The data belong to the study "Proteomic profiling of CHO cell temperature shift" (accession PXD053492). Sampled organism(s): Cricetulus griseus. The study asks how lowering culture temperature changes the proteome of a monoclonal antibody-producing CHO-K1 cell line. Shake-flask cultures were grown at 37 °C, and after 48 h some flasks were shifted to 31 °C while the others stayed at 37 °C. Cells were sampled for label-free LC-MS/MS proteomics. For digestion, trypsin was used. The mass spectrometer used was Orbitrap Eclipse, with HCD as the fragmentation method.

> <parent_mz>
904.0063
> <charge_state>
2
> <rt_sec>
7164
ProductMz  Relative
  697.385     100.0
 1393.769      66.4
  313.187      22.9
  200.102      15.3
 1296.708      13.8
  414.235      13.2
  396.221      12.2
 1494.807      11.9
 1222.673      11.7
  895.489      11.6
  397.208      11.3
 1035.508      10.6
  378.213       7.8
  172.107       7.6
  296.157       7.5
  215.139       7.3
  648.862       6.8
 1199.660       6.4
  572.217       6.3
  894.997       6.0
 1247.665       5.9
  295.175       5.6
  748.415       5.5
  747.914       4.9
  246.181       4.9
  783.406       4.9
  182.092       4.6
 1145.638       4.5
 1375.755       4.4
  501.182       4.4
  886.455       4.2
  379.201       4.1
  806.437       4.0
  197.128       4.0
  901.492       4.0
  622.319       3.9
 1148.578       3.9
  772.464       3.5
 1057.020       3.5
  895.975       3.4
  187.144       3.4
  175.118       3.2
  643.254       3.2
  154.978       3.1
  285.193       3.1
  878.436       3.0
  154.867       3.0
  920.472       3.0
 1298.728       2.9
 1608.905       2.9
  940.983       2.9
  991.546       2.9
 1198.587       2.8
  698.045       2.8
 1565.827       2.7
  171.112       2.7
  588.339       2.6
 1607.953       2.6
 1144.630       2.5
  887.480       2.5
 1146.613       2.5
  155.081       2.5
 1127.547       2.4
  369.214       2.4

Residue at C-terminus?
Lysine, written K.

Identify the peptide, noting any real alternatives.
QALTPPGLQEAINDLVK (prob. 90%)

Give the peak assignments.
155.081 int. PG; 171.112 int. GL; 172.107 a2; 182.092 b2-18; 187.144 int. LT-28; 197.128 int. LT-18; 200.102 b2; 215.139 int. LT; 246.181 y2; 285.193 a3; 295.175 b3-18; 296.157 b3-17; 313.187 b3; 396.221 b4-18; 397.208 b4-17; 414.235 b4; 588.339 y5; 622.319 int. PPGLQE; 648.862 y12^2; 697.385 y13^2; 747.914 y14^2; 748.415 y14^2+i; 772.464 y7; 894.997 precursor-18^2; 895.489 precursor-17^2; 901.492 y8; 1199.660 y11; 1296.708 y12; 1375.755 y13-18; 1393.769 y13; 1494.807 y14

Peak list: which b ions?
b2, b3 and b4.

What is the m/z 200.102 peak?
Identity of m/z 200.102: b2 - the first 2 residues (QA), charge 1+.

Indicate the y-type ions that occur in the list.
y2, y5, y7, y8, y11, y12, y13 and y14.

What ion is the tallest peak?
Ion: y13^2. m/z: 697.385. Corresponds to the last 13 residues (PPGLQEAINDLVK), charge 2+.